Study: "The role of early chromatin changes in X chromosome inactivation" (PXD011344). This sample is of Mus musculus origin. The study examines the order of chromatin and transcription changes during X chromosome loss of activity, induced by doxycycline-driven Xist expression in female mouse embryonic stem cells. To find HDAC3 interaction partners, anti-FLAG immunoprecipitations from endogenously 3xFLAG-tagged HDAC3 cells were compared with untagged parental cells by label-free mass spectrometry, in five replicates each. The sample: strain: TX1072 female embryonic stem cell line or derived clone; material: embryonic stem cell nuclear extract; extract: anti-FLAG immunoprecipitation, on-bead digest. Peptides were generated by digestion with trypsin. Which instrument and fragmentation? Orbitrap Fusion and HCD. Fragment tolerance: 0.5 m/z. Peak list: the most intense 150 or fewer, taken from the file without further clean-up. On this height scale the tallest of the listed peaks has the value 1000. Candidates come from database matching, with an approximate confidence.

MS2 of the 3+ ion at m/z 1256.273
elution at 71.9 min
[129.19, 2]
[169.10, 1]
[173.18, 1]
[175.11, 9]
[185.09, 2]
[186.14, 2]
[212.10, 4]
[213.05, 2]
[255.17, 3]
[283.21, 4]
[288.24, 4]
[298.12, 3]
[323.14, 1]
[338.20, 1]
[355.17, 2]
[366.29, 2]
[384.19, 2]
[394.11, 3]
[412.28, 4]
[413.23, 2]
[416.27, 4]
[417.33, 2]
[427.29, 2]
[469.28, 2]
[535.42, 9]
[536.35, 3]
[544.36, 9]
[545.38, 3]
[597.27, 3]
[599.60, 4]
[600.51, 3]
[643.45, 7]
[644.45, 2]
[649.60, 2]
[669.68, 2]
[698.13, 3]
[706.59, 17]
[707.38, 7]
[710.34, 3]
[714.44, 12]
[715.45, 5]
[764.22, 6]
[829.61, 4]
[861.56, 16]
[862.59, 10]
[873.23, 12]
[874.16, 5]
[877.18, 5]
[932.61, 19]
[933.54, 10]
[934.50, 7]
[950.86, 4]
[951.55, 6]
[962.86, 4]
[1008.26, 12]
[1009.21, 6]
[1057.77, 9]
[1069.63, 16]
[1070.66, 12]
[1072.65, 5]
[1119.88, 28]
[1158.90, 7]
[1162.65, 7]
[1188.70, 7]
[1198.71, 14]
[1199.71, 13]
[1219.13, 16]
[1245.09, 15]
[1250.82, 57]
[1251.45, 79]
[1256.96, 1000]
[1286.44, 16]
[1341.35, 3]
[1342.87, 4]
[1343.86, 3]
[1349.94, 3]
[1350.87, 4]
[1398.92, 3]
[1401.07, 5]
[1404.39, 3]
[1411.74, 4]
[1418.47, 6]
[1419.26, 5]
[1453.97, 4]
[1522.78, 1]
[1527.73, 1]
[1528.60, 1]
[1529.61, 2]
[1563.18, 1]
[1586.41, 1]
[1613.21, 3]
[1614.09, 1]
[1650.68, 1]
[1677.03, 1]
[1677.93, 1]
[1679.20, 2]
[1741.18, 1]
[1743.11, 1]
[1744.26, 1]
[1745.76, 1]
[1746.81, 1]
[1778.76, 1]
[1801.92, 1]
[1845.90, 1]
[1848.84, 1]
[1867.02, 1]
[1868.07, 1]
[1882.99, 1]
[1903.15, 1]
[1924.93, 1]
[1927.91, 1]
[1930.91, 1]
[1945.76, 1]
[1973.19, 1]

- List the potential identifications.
  GGPAEGQLQENDRVAMVNGVSMDNVEHAFAVQQLR
How sure: 99%

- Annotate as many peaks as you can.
  175.11: y1; 212.10: b3; 255.17: a4; 283.21: b4; 288.24: y2; 384.19: a5; 394.11: b5-18; 412.28: b5; 416.27: y3; 469.28: b6; 535.42: y9^2; 544.36: y4; 545.38: y4 M+1; 597.27: b7; 643.45: y5; 644.45: y5 M+1; 649.60: y11^2; 706.59: y12^2; 710.34: b8; 714.44: y6; 715.45: y6 M+1; 829.61: y14^2; 861.56: y7; 862.59: y7 M+1; 873.23: y15^2; 877.18: b17^2; 932.61: y8; 933.54: y8 M+1; 950.86: y17^2; 1008.26: y18^2; 1069.63: y9; 1070.66: y9 M+1; 1158.90: y21^2; 1162.65: y31^3; 1198.71: y10; 1199.71: y10 M+1; 1286.44: y23^2; 1349.94: b26^2; 1411.74: y12; 1418.47: b27^2; 1453.97: b28^2; 1522.78: b15